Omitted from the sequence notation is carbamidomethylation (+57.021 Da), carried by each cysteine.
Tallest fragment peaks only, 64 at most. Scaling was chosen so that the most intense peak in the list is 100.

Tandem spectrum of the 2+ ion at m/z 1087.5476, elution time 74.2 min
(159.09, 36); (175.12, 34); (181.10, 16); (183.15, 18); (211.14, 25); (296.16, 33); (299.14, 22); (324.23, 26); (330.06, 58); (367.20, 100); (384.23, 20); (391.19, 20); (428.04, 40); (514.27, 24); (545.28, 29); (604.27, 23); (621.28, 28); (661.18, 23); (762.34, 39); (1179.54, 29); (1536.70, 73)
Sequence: NSPILILDEATSALDTESER (prob. 90%)
PTMs: none
Theoretical neutral mass: 2173.0750 Da
Error: +2.6 ppm
Intensity explained: 32%
Bonds covered: 6 of 19
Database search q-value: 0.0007
Explained peaks: 175.12 [y1]; 299.14 [b3]; 324.23 [internal-PIL]; 391.19 [y3]; 621.28 [y5]; 1179.54 [y11]; 1536.70 [y14]

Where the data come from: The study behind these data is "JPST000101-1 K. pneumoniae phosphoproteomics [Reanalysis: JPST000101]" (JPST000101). Sample: Klebsiella pneumoniae. Experimental condition: extract: phosphopeptide enrichment. Proteins were digested with trypsin. The instrument in this experiment was TripleTOF 5600.